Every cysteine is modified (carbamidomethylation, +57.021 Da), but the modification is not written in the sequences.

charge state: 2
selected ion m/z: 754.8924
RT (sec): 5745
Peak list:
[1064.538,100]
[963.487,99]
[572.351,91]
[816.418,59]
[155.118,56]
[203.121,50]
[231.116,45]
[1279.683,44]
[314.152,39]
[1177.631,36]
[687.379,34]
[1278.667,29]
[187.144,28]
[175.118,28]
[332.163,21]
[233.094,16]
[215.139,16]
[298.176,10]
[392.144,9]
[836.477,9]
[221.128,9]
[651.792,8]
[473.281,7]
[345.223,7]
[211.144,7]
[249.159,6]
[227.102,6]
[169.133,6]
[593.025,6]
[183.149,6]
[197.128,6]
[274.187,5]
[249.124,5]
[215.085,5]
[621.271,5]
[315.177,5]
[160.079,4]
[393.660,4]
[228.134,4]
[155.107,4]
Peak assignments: 175.118 = y1; 274.187 = y2; 345.223 = y3; 473.281 = y4; 572.351 = y5; 687.379 = y6; 816.418 = y7; 963.487 = y8; 1064.538 = y9; 1177.631 = y10; 1278.667 = y11; 231.116 = b2; 332.163 = b3; 314.152 = b3-H2O; 203.121 = a2; 187.144 = int TL-CO; 197.128 = int TL-H2O; 215.085 = int MT-H2O; 215.139 = int TL; 221.128 = int TF-CO; 228.134 = int VQ; 233.094 = int MT; 249.124 = int TF; 392.144 = int FED
Call: VMTLTFEDVQAVR
Certainty: 99%
Molecular formula: C66H109N17O21S
Calculated mass: 1507.7705 Da
Share of listed intensity explained: 80%
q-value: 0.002
Observed mass: 1507.770 Da

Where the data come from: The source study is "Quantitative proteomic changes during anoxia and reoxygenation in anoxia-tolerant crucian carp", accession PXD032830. Sample conditions: organism: Carassius carassius. Proteolysis was carried out with trypsin. The mass spectrometer used for acquisition was Q Exactive.